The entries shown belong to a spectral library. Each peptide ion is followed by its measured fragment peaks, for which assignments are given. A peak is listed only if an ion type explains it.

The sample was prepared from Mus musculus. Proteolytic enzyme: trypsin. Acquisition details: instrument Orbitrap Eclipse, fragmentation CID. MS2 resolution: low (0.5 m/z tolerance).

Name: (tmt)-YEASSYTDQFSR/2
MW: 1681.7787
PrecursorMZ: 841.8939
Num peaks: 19
393.22 8 b1
519.23 11 y4-H2O
522.32 22 b2
537.28 73 y4
593.29 14 b3
680.26 14 b4
749.40 7 b5-H2O
767.47 14 b5
832.80 47 precursor-H2O 2+
912.38 7 b6-H2O
930.39 8 b6
1003.41 10 y8
1090.52 15 y9
1143.47 7 y10-H2O
1146.55 100 b8
1161.57 33 y10
1274.57 16 b9
1290.63 27 y11
1508.67 10 b11
Estimated confidence: near certain, 99%

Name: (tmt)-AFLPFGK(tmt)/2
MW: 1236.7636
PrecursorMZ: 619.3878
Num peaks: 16
273.29 3 a1
301.34 10 b1
376.38 5 y1
420.41 5 a2
433.42 8 y2
448.34 36 b2
449.46 2 b2 isotope
533.42 11 a3
561.42 73 b3
580.48 5 y3
610.45 4 precursor-H2O 2+
677.41 100 y4
790.51 18 y5
805.49 4 b5
862.62 2 b6
937.69 20 y6
Estimated confidence: near certain, 99%